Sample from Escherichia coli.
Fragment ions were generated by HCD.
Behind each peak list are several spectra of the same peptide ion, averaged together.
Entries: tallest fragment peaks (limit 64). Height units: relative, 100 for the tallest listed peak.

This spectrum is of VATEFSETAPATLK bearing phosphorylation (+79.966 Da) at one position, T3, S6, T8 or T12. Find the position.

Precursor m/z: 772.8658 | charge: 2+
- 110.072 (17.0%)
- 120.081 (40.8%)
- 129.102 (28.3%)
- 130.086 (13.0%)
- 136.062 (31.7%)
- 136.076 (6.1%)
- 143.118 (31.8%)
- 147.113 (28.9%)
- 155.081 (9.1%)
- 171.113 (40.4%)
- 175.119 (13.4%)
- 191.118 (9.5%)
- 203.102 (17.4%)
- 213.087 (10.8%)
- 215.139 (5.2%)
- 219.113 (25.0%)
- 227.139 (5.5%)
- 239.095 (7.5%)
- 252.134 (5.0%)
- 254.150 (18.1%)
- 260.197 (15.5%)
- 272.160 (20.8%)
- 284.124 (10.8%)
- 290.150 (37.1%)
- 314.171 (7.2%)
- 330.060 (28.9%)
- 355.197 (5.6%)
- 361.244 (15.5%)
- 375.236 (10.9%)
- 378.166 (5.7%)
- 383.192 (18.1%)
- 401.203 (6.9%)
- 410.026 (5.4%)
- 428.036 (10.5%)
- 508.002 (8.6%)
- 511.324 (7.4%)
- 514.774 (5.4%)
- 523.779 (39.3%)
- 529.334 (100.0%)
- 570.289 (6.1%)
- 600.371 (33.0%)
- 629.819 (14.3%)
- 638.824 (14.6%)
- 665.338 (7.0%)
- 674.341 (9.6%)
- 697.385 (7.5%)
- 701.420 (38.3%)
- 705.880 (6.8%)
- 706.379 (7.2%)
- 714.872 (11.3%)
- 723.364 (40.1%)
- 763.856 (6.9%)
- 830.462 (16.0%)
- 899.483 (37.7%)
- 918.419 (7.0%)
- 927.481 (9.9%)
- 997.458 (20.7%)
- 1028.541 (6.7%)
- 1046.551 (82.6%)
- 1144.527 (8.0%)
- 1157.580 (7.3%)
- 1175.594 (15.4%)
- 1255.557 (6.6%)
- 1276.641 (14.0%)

VATEFS[Phospho]ETAPATLK, modified at S6. Looking at y7+ at 701.420 and y8+ at 830.462, the match is with S6, not with T8. For b3+ at 272.160, y9+ at 997.458 and y10+ at 1144.527, S6 gives a match and placement on T3 gives none. It is S6, and not T12, that fits y5+ at 529.334, y6+ at 600.371 and y7+ at 701.420.

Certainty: 99%
Peak annotations: 120.08 -> imm(F), 129.10 -> y1-H2O+, 130.09 -> y1-NH3+, 143.12 -> a2+, 147.11 -> y1+, 171.11 -> b2+, 215.14 -> internal-TL, 254.15 -> b3-H2O+, 260.20 -> y2+, 272.16 -> b3+, 361.24 -> y3+, 378.17 -> internal-TEF, 383.19 -> b4-H2O+, 401.20 -> b4+, 511.32 -> y5-H2O+, 523.78 -> y10-H3PO4++, 529.33 -> y5+, 600.37 -> y6+, 638.82 -> y12-H3PO4++, 674.34 -> y13-H3PO4++, 701.42 -> y7+, 763.86 -> parent-H2O++, 830.46 -> y8+, 899.48 -> y9-H3PO4+, 918.42 -> b9-H3PO4+, 997.46 -> y9+, 1046.55 -> y10-H3PO4+, 1144.53 -> y10+, 1175.59 -> y11-H3PO4+, 1255.56 -> y11-H2O+, 1276.64 -> y12-H3PO4+